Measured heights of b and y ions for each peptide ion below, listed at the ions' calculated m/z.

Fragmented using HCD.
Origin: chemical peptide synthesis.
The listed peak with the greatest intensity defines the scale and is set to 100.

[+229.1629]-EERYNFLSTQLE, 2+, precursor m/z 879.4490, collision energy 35
- 148.060	30% <y1>
- 261.145	25% <y2>
- 359.213	26% <b1>
- 488.255	12% <b2>
- 534.769	20% <b6^2>
- 591.311	26% <b7^2>
- 634.827	34% <b8^2>
- 685.351	38% <b9^2>
- 749.380	100% <b10^2>
- 805.922	25% <b11^2>
- 921.463	8% <b5>
- 1068.531	10% <b6>
- 1181.615	16% <b7>
- 1268.647	8% <b8>

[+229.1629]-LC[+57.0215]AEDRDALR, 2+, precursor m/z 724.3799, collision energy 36
- 175.119	56% <y1>
- 288.203	5% <y2>
- 343.254	26% <b1>
- 359.240	100% <y3>
- 474.267	38% <y4>
- 545.263	19% <b7^2>
- 553.256	5% <y9^2>
- 630.368	46% <y5>
- 637.324	46% <b9^2>
- 703.365	76% <b4>
- 818.392	77% <b5>
- 1089.520	65% <b7>
- 1160.557	7% <b8>
- 1273.641	31% <b9>

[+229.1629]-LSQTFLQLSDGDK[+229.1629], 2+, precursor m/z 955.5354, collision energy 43
- 343.254	65% <b1>
- 376.276	100% <y1>
- 430.286	40% <b2>
- 491.303	6% <y2>
- 548.324	47% <y3>
- 558.345	36% <b3>
- 659.393	35% <b4>
- 663.351	7% <y4>
- 750.383	13% <y5>
- 806.461	22% <b5>
- 863.467	8% <y6>
- 919.545	12% <b6>
- 991.526	2% <y7>
- 1047.604	7% <b7>
- 1104.610	2% <y8>
- 1160.688	1% <b8>

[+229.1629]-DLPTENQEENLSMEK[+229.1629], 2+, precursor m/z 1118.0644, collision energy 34
- 345.197	100% <b1>
- 376.276	44% <y1>
- 458.281	80% <b2>
- 505.318	19% <y2>
- 555.334	8% <b3>
- 636.359	16% <y3>
- 656.382	9% <b4>
- 723.391	34% <y4>
- 785.424	19% <b5>
- 836.475	12% <y5>
- 889.427	6% <y13^2>
- 899.467	11% <b6>
- 945.969	4% <y14^2>
- 950.518	15% <y6>
- 1027.526	9% <b7>
- 1079.560	12% <y7>
- 1156.568	6% <b8>
- 1208.603	8% <y8>
- 1285.611	5% <b9>
- 1336.662	4% <y9>
- 1399.654	4% <b10>
- 1450.704	5% <y10>
- 1512.738	3% <b11>
- 1579.747	1% <y11>
- 1599.770	1% <b12>
- 1777.848	5% <y13>

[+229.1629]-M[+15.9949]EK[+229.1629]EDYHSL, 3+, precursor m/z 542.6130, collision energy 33
- 110.071	62% <H immonium>
- 132.102	5% <y1>
- 219.134	25% <y2>
- 356.193	9% <y3>
- 432.257	3% <b3^2>
- 496.778	4% <b4^2>
- 519.256	14% <y4>
- 554.291	100% <b5^2>
- 560.795	2% <y7^2>
- 625.317	2% <y8^2>
- 635.823	90% <b6^2>
- 704.353	18% <b7^2>

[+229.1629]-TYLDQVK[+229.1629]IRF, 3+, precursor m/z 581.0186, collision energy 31
- 166.086	2% <y1>
- 322.187	1% <y2>
- 331.218	4% <b1>
- 435.271	1% <y3>
- 446.303	1% <y5^2>
- 494.281	6% <b2>
- 510.332	100% <y6^2>
- 567.845	3% <y7^2>
- 607.365	7% <b3>
- 624.387	3% <y8^2>
- 653.892	20% <b7^2>
- 705.919	8% <y9^2>
- 710.434	8% <b8^2>
- 722.392	64% <b4>
- 850.451	6% <b5>
- 949.519	1% <b6>
- 1134.683	1% <y7>

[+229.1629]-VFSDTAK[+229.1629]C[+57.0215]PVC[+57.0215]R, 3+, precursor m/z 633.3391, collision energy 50
- 175.119	100% <y1>
- 329.239	77% <b1>
- 335.150	14% <y2>
- 434.218	3% <y3>
- 476.307	30% <b2>
- 531.271	31% <y4>
- 563.339	18% <b3>
- 604.358	7% <b7^2>
- 678.366	71% <b4>
- 691.301	6% <y5>
- 779.414	20% <b5>
- 850.451	12% <b6>
- 1119.596	3% <y7>

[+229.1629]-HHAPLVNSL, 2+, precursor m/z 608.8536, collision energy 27
- 219.134	8% <y2>
- 333.177	14% <y3>
- 336.693	12% <b4^2>
- 367.229	10% <b1>
- 393.235	53% <b5^2>
- 432.245	8% <y4>
- 442.769	58% <b6^2>
- 499.790	97% <b7^2>
- 504.288	25% <b2>
- 543.306	58% <b8^2>
- 575.325	100% <b3>
- 642.382	48% <y6>
- 713.419	11% <y7>
- 785.462	21% <b5>
- 850.478	4% <y8>
- 884.530	29% <b6>
- 998.573	5% <b7>

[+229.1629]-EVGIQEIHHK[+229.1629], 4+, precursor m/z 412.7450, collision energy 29
- 257.171	8% <y2^2>
- 325.700	19% <y3^2>
- 359.213	15% <b1>
- 376.276	16% <y1>
- 378.559	1% <y7^3>
- 382.242	8% <y4^2>
- 446.764	14% <y5^2>
- 458.281	14% <b2>
- 510.793	30% <y6^2>
- 513.335	30% <y2>
- 515.303	100% <b3>
- 567.335	4% <y7^2>
- 595.846	5% <y8^2>
- 628.387	12% <b4>
- 650.394	6% <y3>
- 763.478	1% <y4>

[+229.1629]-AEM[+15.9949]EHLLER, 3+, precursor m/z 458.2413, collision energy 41
- 175.119	58% <y1>
- 301.207	30% <b1>
- 304.162	14% <y2>
- 334.198	10% <y5^2>
- 417.246	67% <y3>
- 422.197	4% <b5^2>
- 430.250	90% <b2>
- 530.330	100% <y4>
- 577.285	11% <b3>
- 667.389	23% <y5>
- 706.328	14% <b4>
- 796.431	5% <y6>